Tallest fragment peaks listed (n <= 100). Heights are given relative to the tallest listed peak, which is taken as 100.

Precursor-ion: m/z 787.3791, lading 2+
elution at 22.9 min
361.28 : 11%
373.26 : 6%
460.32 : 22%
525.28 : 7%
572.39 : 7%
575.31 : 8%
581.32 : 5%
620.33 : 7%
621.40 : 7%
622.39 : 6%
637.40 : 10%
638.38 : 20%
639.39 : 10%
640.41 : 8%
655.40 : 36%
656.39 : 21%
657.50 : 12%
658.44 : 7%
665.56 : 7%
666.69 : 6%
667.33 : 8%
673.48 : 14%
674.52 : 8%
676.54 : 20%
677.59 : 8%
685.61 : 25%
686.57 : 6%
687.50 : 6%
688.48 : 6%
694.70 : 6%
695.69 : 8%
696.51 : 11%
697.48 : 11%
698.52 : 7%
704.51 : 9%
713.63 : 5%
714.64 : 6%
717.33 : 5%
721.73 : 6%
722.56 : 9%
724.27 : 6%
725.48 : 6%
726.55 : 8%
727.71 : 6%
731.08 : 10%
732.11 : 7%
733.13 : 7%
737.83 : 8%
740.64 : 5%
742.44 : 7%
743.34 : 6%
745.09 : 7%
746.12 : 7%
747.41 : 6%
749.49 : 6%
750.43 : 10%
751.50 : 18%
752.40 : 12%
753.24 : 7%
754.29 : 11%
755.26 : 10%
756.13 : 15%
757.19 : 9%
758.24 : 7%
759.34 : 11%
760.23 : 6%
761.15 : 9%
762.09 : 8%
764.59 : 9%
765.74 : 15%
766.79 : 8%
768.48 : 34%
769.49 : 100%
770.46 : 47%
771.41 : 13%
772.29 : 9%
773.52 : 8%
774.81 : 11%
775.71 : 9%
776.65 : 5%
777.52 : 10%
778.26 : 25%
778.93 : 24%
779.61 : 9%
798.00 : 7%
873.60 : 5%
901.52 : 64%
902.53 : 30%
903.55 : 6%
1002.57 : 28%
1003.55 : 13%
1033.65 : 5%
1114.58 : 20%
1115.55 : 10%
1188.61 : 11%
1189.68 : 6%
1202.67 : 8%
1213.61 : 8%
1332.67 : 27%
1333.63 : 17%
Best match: LQGSGETPQTDVRW
Confidence: near certain
Runners-up: none
Elemental formula: C67H104N20O24
Backbone bonds with an ion: 9 of 13
Organism: Homo sapiens
Annotated peaks: y7+ = 901.52, b7-H2O+ = 655.40, y7+ M+1 = 902.53, y8+ = 1002.57, y12+ = 1332.67, y3+ = 460.32, y11++ = 638.38, b11+ = 1114.58, y12+ M+1 = 1333.63, b7+ = 673.48, y8+ M+1 = 1003.55, y2+ = 361.28, y10+ = 1188.61, b11+ M+1 = 1115.55, y13++ = 731.08, y4+ = 575.31, b7+ M+1 = 674.52, b12+ = 1213.61, a8+ = 742.44, b6+ = 572.39, y10+ M+1 = 1189.68

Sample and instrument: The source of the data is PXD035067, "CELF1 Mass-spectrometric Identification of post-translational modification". The sample was obtained from Homo sapiens. GFP-trap immunoprecipitation of GFP-CELF1, SDS-PAGE gel excision (50-120 kDa), trypsin or chymotrypsin digestion; nano-LC C18 45 min gradient, Orbitrap Fusion Lumos DDA top 30, CID ion trap MS/MS; Mascot search with phospho and GlyGly modifications. The sample: strain: MCF-10A; material: cells, GFP-CELF1 immunoprecipitate gel band; genotype: overexpression of GFP-tagged wild-type CELF1; extract: chymotrypsin digest. Digestion: chymotrypsin. Note that the data were acquired on Orbitrap Fusion Lumos with CID fragmentation. Low-resolution MS/MS; allow 0.5 m/z on fragment masses.